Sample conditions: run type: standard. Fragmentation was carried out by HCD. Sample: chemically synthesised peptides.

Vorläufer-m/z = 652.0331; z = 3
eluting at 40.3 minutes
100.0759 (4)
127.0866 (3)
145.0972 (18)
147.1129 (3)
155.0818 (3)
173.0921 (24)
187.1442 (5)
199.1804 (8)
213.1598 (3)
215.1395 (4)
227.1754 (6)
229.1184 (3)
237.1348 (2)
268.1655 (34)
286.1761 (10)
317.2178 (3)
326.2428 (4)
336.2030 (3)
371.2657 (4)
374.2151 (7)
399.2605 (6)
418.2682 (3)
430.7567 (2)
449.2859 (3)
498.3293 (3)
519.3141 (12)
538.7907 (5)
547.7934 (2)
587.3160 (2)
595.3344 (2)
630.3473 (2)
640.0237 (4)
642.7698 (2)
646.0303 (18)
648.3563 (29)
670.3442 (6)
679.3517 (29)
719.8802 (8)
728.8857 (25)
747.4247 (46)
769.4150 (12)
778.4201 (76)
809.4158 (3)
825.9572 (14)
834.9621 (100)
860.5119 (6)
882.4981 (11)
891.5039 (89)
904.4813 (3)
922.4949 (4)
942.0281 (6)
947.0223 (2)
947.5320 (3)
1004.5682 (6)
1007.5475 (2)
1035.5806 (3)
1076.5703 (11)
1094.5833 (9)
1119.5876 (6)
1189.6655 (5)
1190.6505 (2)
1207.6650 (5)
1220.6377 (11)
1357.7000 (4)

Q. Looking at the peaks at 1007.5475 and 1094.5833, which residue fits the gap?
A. gap=87.0358; residue=serine (S); residue mass=87.0320

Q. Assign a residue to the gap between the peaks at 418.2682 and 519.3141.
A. The residue matching the gap of 101.0459 is threonine (T), residue mass 101.0477.

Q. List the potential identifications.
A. ATLIVVHTDGSIVETTGLK 99%

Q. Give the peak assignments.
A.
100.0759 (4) ?
127.0866 (3) ?
145.0972 (18) a2
147.1129 (3) y1
155.0818 (3) b2-H2O
173.0921 (24) b2
187.1442 (5) int TL-CO
199.1804 (8) int LI-CO
213.1598 (3) int IV
215.1395 (4) int TL
227.1754 (6) int LI
229.1184 (3) int VE
237.1348 (2) int VH
268.1655 (34) b3-H2O
286.1761 (10) b3
317.2178 (3) y3
326.2428 (4) int LIV
336.2030 (3) int VVH
371.2657 (4) a4
374.2151 (7) y7++
399.2605 (6) b4
418.2682 (3) y4
430.7567 (2) y8++
449.2859 (3) int IVVH
498.3293 (3) b5
519.3141 (12) y5
538.7907 (5) b11-H2O++
547.7934 (2) b11++
587.3160 (2) ?
595.3344 (2) b12-H2O++
630.3473 (2) y6-H2O
640.0237 (4) ?
642.7698 (2) ?
646.0303 (18) precursor-H2O+++
648.3563 (29) y6
670.3442 (6) y13-H2O++
679.3517 (29) y13++
719.8802 (8) y14-H2O++
728.8857 (25) y14++
747.4247 (46) y7
769.4150 (12) y15-H2O++
778.4201 (76) y15++
809.4158 (3) ?
825.9572 (14) y16-H2O++
834.9621 (100) y16++
860.5119 (6) y8
882.4981 (11) y17-H2O++
891.5039 (89) y17++
904.4813 (3) ?
922.4949 (4) ?
942.0281 (6) y18++
947.0223 (2) ?
947.5320 (3) y9
1004.5682 (6) y10
1007.5475 (2) b10
1035.5806 (3) ?
1076.5703 (11) b11-H2O
1094.5833 (9) b11
1119.5876 (6) y11
1189.6655 (5) b12-H2O
1190.6505 (2) ?
1207.6650 (5) b12
1220.6377 (11) y12
1357.7000 (4) y13

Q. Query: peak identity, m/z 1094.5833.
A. At m/z 1094.5833: b11, corresponding to the first 11 residues (ATLIVVHTDGS), charge 1+.

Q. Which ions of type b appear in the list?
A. b2, b3, b4, b5, b10, b11 and b12.